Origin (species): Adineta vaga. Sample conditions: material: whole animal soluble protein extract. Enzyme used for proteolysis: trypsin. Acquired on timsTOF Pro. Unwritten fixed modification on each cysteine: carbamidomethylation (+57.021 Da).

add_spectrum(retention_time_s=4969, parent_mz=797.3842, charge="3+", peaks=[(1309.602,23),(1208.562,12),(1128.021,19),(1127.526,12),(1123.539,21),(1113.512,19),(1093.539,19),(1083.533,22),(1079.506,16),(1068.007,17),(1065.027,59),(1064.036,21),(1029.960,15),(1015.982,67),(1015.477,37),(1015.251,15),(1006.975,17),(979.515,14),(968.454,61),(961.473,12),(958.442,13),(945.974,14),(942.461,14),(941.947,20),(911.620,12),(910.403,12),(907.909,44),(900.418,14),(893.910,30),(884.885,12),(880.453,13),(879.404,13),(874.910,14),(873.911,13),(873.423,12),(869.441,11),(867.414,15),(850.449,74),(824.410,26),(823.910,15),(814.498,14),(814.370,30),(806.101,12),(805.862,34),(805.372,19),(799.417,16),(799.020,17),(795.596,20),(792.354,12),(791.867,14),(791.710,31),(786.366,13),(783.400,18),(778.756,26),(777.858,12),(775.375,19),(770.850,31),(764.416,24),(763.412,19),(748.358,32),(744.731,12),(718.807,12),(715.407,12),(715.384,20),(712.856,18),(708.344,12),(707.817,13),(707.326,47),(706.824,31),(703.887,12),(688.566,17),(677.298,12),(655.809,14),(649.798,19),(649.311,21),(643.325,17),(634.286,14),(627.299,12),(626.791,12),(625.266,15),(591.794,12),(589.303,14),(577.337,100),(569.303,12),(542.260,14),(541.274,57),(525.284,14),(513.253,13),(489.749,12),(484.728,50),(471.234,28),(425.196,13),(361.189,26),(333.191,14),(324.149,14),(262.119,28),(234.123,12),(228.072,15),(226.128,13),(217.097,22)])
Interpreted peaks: 234.12 a2, 262.12 b2, 324.15 HW internal, 333.19 a3, 361.19 b3, 484.73 b7^2, 489.75 y8^2, 541.27 b8^2, 577.34 y5, 591.79 b9^2, 627.30 b5-H2O, 649.31 b10^2, 706.82 b11^2, 707.33 b11^2 isotope, 748.36 y18^3, 763.41 y6, 770.85 b12^2, 791.71 p-NH3^3, 805.37 b13-H2O^2, 805.86 b13-NH3^2, 814.37 b13^2, 850.45 y7, 873.42 y14^2, 941.95 y15^2, 961.47 y8-NH3, 968.45 b7, 1006.98 y16-NH3^2, 1015.48 y16^2, 1015.98 y16^2 isotope, 1065.03 y17^2, 1093.54 y9, 1113.51 b18-H2O^2, 1208.56 y10, 1309.60 y11
Call: FNVFHWHITDDQSWPFVSK
Probability: 99%
Other candidates: n/a
Modifications: none | Chemical formula: C115H152N28O29 | Precursor mass error: +1.2 ppm | Matched intensity: 50%